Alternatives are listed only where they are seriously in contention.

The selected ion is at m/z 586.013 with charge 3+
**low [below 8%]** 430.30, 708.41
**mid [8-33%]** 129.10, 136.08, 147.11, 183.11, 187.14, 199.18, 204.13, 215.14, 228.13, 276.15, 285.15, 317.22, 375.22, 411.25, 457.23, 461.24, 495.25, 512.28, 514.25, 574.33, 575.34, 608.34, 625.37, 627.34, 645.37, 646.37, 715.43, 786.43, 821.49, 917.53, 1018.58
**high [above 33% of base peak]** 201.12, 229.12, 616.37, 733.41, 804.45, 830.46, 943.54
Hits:
- INLNGILTIASASLVEK: 0.99
Formula: C78H138N20O25 | Theoretical neutral mass: 1755.0142 Da | Intensity explained: 43% | Bond coverage: 13 of 16 | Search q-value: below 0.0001 | Observed mass: 1755.017 Da
Peak labels: 129.10 -> y1-H2O+, 147.11 -> y1+, 228.13 -> b2+, 276.15 -> y2+, 285.15 -> int. LNG, 375.22 -> y3+, 495.25 -> b5-NH3+, 512.28 -> b5+, 575.34 -> y5+, 608.34 -> b6-NH3+, 625.37 -> b6+, 646.37 -> y6+, 708.41 -> y14++, 733.41 -> y7+, 786.43 -> y8-H2O+, 804.45 -> y8+, 821.49 -> b8-H2O+, 917.53 -> y9+, 1018.58 -> y10+

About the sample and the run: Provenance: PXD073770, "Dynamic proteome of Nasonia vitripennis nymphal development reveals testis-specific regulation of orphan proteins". organism=Nasonia vitripennis. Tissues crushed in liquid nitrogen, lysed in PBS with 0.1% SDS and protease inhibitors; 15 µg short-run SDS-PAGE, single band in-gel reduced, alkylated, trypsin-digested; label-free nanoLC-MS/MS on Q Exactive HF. Digestion of the proteins employed trypsin. The data come from Q Exactive HF.